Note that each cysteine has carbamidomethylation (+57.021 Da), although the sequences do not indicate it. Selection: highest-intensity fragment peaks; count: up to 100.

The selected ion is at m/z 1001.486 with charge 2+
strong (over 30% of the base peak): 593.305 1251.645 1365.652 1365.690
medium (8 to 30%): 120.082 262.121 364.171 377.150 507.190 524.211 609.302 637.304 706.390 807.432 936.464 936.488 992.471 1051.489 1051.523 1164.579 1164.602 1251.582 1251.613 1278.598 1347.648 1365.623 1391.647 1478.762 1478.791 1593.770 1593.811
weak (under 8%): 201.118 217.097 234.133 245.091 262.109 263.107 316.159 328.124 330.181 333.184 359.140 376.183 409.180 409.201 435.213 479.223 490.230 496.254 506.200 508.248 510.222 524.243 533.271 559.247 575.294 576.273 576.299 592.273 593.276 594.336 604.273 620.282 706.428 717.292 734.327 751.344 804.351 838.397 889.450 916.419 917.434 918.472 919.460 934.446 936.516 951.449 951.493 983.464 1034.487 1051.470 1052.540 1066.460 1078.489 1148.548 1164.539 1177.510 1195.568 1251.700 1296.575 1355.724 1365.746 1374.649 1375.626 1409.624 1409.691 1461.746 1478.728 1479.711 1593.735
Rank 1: FNFDINSLDETLPYGTR
Assignment confidence: 99%
PTMs: none
Chemical formula: C90H132N22O30
Calculated mass: 2000.9480 Da
Explained intensity: 53%
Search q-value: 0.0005
Interpreted peaks: immonium F (120.082) | b2-NH3 (245.091) | b2 (262.121) | y3-NH3 (316.159) | y3 (333.184) | internal-FDI (376.183) | b3 (409.180) | y4-NH3 (479.223) | internal-NFDI (490.230) | y4 (496.254) | b4-H2O (506.200) | b4-NH3 (507.190) | b4 (524.211) | y5-H2O (575.294) | y5-NH3 (576.273) | y5 (593.305) | a5 (609.302) | b5-NH3 (620.282) | b5 (637.304) | y6 (706.390) | b6-NH3 (734.327) | b6 (751.344) | y7 (807.432) | y8-H2O (918.472) | y8-NH3 (919.460) | b8-NH3 (934.446) | y8 (936.488) | b8 (951.449) | prec-H2O²⁺ (992.471) | y9-NH3 (1034.487) | y9 (1051.489) | y10 (1164.579) | b10-H2O (1177.510) | y11 (1251.613) | b11 (1296.575) | y12-H2O (1347.648) | y12 (1365.652) | b12-H2O (1391.647) | y13-NH3 (1461.746) | y13 (1478.762) | y14 (1593.770)

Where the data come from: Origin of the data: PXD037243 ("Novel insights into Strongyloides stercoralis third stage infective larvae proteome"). Sample source (organism): Strongyloides stercoralis. The study characterises the proteome of Strongyloides stercoralis infective third-stage larvae (iL3) cultured from the stool of an infected person. Identified proteins were annotated by GO and InterPro terms and screened for low homology and predicted B-cell epitopes to propose serodiagnostic candidates. There is no comparison between conditions. Recorded for this sample: material: infective third-stage larvae (iL3); time: 3 days agar plate culture; extract: RapiGest SF in TEAB lysate, tryptic digest. Digest: trypsin. Measurements were performed with TripleTOF 5600 as the instrument.